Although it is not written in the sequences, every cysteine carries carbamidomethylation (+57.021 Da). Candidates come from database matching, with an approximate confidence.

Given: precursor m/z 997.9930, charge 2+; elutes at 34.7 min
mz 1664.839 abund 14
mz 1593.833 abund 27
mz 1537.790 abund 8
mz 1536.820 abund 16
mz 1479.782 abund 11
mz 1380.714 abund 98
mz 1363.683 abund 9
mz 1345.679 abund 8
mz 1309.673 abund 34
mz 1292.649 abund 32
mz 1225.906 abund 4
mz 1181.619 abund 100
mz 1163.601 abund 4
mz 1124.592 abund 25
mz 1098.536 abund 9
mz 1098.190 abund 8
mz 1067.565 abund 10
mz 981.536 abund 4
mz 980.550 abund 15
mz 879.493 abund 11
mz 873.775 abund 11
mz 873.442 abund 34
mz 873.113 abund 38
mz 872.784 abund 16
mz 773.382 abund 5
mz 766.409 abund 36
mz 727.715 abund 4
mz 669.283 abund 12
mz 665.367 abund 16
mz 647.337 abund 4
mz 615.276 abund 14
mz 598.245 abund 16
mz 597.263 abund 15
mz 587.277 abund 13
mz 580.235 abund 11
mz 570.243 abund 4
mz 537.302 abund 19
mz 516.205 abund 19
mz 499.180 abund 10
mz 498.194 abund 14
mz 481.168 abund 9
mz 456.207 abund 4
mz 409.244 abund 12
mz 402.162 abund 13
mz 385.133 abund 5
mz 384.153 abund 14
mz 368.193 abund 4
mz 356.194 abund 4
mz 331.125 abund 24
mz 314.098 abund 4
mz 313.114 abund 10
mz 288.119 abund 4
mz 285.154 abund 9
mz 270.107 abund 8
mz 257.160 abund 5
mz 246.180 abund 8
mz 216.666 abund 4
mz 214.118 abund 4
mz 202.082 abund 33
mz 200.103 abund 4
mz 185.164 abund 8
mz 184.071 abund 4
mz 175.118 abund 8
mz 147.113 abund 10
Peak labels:
147.113 → y1
246.180 → y2
409.244 → y3
537.302 → y4
665.367 → y5
766.409 → y6
879.493 → y7
980.550 → y8
1067.565 → y9
1124.592 → y10
1181.619 → y11
1309.673 → y12
1380.714 → y13
1479.782 → y14
1536.820 → y15
1593.833 → y16
202.082 → b2
331.125 → b3
402.162 → b4
516.205 → b6
615.276 → b7
1163.601 → y11-H2O
1292.649 → y12-NH3
1363.683 → y13-NH3
184.071 → b2-H2O
313.114 → b3-H2O
314.098 → b3-NH3
384.153 → b4-H2O
385.133 → b4-NH3
498.194 → b6-H2O
499.180 → b6-NH3
597.263 → b7-H2O
598.245 → b7-NH3
669.283 → b8-NH3
587.277 → a7
200.103 → internal AQ
214.118 → internal GGV
270.107 → internal SEA-H2O
285.154 → internal AGGV
288.119 → internal SEA
356.194 → internal GVAQ
Assignment: NSEAGGVAQGGSTLTQQYVK
Estimated probability: 99%
PTMs: none | Formula: C83H135N25O32 | Monoisotopic mass: 1993.9705 Da | Mass error: +0.5 ppm | Intensity explained: 77% | Backbone bonds with an ion: 18 of 19 | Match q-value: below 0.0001 | Source protein: Penicillin-binding transpeptidase (Partial match) (FRAAL1281, Q0RR79) | Order not shown by the fragments: N1-S2

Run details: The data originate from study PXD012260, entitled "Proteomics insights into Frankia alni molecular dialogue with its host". The origin of the sample is Frankia alni ACN14a. Recorded for this sample: strain: ACN14a. Digestion protease: trypsin. Source instrument: Q Exactive.